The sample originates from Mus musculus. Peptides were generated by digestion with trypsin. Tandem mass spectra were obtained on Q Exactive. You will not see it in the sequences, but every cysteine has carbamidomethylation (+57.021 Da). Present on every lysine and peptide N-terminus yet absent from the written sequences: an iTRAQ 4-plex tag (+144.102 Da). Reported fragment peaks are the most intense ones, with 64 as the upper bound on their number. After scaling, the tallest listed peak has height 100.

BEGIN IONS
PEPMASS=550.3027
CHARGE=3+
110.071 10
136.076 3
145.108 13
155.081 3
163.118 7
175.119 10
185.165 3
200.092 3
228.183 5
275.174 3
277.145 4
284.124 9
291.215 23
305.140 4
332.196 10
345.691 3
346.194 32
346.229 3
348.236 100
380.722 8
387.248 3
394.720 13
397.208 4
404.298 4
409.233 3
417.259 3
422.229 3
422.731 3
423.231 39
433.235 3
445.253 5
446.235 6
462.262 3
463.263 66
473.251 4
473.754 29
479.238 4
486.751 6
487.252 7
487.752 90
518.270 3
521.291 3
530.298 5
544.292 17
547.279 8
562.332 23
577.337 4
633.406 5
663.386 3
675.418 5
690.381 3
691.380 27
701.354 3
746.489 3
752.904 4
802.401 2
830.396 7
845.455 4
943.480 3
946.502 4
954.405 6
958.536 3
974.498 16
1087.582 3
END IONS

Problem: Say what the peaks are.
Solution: y1 +K = 291.215; y2 +G = 348.236; y3 +N[Deamidated] = 463.263; y4 +V = 562.332; y5 +L = 675.418; y8 +PGE = 958.536; b1 +C = 305.140; b2 +K = 577.337; b3 +N = 691.380; b3++ = 346.194; b4++ +P = 394.720; b5 +G = 845.455; b5++ = 423.231; b6 +E = 974.498; b6++ = 487.752; b7 +L = 1087.582; b7++ = 544.292; y3-H2O = 445.253; y3-NH3 = 446.235; y7-NH3++ = 422.731; b6-NH3++ = 479.238; a1 = 277.145; a3 = 663.386; a6 = 946.502; int(PG) = 155.081; int(PGE) = 284.124; int(KN) = 387.248; int(PGEL) = 397.208; cleaved tag = 145.108

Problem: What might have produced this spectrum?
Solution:
1. CKNPGELVN[Deamidated]GK	90%

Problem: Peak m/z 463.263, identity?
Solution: m/z 463.263 = y3; the last 3 residues (NGK), charge 1+.